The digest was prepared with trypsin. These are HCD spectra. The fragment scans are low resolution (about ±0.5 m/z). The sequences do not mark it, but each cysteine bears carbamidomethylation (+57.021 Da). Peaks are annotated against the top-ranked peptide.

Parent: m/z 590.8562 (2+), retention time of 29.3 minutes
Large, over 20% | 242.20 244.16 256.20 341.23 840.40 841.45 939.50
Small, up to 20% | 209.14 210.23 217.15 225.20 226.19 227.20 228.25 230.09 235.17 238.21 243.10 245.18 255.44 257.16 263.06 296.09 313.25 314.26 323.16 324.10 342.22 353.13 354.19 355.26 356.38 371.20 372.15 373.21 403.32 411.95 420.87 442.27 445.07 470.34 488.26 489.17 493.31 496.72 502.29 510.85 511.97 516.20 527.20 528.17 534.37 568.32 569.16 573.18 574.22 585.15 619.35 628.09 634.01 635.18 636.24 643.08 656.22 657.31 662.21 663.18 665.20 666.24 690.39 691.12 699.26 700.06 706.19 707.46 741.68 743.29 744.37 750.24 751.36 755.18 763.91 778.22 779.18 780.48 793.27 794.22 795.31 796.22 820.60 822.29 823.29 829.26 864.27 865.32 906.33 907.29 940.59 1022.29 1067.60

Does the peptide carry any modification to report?
No reportable modification.

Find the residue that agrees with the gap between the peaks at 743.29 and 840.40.
Observed 97.11, residue mass 97.05, matched to proline (P).

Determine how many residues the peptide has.
11 residues long.

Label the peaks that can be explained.
371.20: y3 +PVR, 527.20: y5 +GV, 743.29: y7 +SE, 840.40: y8 +P, 420.87: y8²⁺, 939.50: y9 +V, 534.37: y10²⁺ +K, 242.20: b2 +IK, 341.23: b3 +V, 256.20: y2-H2O, 354.19: y3-NH3, 323.16: b3-H2O, 470.34: y4 or y9²⁺, 372.15: y3 M+1, 528.17: y5 M+1, 744.37: y7 M+1, 841.45: y8 M+1, 940.59: y9 M+1

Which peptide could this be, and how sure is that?
IKVPSEGVPVR
Posterior probability: 99%

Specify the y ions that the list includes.
y3, y5, y7, y8, y9 and y10.

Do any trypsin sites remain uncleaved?
Uncut after K2; total 1.

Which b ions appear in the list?
b2 and b3.